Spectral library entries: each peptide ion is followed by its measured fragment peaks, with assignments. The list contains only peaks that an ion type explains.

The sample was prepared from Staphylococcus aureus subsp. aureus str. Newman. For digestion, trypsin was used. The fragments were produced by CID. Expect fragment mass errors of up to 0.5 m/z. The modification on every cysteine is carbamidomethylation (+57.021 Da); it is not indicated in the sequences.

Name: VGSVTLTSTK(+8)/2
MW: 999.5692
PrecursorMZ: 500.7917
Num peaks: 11
157.15 1 b2
226.20 2 b3-H2O
244.21 2 b3
315.29 3 a4
413.79 37 y8-H2O++
422.69 2 y8++
491.83 100 prec-H2O++
658.50 29 y6 or b7
757.53 8 y7
844.66 14 y8
901.67 10 y9
How sure: 99%

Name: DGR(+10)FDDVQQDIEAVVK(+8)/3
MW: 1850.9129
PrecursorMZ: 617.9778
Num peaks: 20
424.19 23 y4
446.30 20 y8-H2O++
455.25 24 y8++
472.17 53 b8++
519.18 48 y9++
536.16 52 b9++
553.35 43 y5
593.69 55 b10++
650.19 13 b11++
666.49 45 y6
714.97 19 b12++
716.31 34 b6
750.39 25 b13++
781.49 94 y7
791.10 18 b14-H2O++
799.82 48 b14++
815.39 85 b7
849.39 28 b15++
909.57 100 y8
943.47 44 b8
How sure: 99%

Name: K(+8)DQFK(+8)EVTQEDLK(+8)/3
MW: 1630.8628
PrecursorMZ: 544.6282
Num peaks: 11
268.19 20 y2
446.43 5 b7++
527.09 26 b4
528.29 4 b4 isotope
640.43 10 y5
663.40 6 b5
673.79 26 b11-H2O++
683.03 100 b11++
741.51 11 y6
748.52 36 y12++
840.57 4 y7
How sure: 99%